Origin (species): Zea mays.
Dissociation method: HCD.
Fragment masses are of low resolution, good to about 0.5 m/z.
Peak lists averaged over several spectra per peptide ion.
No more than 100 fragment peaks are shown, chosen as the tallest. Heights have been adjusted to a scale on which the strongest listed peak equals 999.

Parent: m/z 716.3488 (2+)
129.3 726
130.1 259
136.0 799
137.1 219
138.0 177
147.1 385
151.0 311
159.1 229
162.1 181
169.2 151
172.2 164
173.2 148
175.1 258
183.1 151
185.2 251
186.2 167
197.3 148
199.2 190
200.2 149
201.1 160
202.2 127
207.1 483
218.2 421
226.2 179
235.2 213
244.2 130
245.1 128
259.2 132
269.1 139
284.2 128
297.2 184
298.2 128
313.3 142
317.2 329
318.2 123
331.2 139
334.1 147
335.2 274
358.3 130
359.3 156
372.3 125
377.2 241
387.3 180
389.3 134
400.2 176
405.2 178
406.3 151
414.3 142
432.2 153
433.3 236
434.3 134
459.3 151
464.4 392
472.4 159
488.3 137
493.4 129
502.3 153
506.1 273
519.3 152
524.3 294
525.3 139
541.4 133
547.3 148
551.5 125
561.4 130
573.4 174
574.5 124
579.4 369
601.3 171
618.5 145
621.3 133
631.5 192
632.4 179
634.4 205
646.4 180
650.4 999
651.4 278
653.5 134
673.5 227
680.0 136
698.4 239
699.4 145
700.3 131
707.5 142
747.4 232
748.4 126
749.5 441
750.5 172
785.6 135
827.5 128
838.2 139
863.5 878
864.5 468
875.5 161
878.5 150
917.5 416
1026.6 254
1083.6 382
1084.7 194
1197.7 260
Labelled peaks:
129.3	y1-H2O+
136.0	imm(Y)
147.1	y1+
207.1	a2+
218.2	y2+
235.2	b2+
317.2	y3+
331.2	b3-H2O+
464.4	y4+
561.4	y5-H2O+
579.4	y5+
650.4	y6+
651.4	y6+ isotope
707.5	precursor-H2O++
749.5	y7+
750.5	y7+ isotope
863.5	y8+
864.5	y8+ isotope
1026.6	y9+
1083.6	y10+
1084.7	y10+ isotope
1197.7	y11+
Peptide matches:
1. FSNGYNVADFVAK	0.99
Calculated monoisotopic mass: 1430.6830 Da
Share of listed intensity explained: 40%
Bond coverage: 11 of 12
Order not fixed by the main ion series: F1-S2